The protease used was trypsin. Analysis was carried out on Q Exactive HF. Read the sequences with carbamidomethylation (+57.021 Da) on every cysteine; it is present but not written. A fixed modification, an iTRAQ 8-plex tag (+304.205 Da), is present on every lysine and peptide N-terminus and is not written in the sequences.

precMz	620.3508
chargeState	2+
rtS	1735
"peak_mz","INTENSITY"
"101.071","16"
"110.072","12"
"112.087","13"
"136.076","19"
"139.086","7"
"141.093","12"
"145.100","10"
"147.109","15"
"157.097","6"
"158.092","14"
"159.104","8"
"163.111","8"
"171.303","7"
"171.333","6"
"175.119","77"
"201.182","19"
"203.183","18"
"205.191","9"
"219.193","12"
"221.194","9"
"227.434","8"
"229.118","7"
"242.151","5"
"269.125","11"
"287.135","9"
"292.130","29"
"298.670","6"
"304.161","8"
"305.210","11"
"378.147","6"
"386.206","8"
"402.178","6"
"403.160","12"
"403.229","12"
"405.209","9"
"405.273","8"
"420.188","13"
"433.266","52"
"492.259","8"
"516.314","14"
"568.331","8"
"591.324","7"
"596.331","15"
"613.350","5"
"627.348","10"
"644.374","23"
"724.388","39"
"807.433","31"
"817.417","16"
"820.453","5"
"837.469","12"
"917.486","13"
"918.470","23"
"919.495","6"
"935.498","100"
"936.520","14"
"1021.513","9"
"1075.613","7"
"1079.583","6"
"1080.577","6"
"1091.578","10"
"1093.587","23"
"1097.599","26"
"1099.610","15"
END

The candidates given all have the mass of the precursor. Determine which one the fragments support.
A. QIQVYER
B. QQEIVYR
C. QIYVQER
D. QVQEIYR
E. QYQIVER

The answer is E, QYQIVER.

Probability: 99%
Annotation: 101.071 imm. Q | 112.087 imm. R-NH3 | 136.076 imm. Y | 158.092 y1-NH3 | 175.119 y1 | 287.135 y2-NH3 | 304.161 y2 | 305.210 whole tag | 386.206 y3-NH3 | 403.229 y3 | 405.209 internal YQI | 405.273 a1 | 433.266 b1 | 516.314 y4 | 568.331 a2 | 596.331 b2 | 627.348 y5-NH3 | 644.374 y5 | 724.388 b3 | 807.433 y6 | 820.453 b4-NH3 | 837.469 b4